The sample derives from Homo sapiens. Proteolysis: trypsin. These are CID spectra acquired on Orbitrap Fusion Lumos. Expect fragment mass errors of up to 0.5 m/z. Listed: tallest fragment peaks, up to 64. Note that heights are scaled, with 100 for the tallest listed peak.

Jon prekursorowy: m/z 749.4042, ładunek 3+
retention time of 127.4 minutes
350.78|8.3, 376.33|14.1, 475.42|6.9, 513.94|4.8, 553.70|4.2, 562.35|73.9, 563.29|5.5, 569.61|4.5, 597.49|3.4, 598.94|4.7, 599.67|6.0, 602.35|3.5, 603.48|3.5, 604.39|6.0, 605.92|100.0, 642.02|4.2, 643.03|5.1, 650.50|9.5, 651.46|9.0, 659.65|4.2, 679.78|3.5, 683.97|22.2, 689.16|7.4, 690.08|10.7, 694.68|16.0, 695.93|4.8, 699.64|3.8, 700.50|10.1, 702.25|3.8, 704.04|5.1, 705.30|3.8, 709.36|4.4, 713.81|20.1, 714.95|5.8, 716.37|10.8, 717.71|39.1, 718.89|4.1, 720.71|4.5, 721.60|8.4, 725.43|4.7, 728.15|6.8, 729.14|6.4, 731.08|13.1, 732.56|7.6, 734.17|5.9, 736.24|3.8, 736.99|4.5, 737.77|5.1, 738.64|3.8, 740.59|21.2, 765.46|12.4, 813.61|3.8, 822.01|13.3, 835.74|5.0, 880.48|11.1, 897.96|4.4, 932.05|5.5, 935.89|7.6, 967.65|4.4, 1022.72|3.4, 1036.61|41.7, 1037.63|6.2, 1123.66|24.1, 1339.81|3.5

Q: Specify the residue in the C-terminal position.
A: The residue is lysine (K).

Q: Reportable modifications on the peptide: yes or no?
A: Yep: a TMT 6/10/11-plex tag on K19.

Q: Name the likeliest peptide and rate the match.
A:
  AQIAGYLYGVSPPDNPQVK(+229.16): very high, 99%

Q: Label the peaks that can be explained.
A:
y9++: 605.92
b11++: 562.35
b10+: 1036.61
y8+ or b11+: 1123.66
y11++: 683.97
y1+: 376.33
y13++: 822.01
y12++: 765.46
b8+: 880.48
y4+: 700.50
b13-H2O++: 650.50
y4++: 350.78
y2+: 475.42
b10+ iso1: 1037.63
b6+: 604.39
y15++: 932.05
y7++: 513.94
y16++: 967.65

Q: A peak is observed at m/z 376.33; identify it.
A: Peak at m/z 376.33, assigned y1+: the last residue (K), charge 1+.

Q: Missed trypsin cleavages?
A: Missed cleavages: none.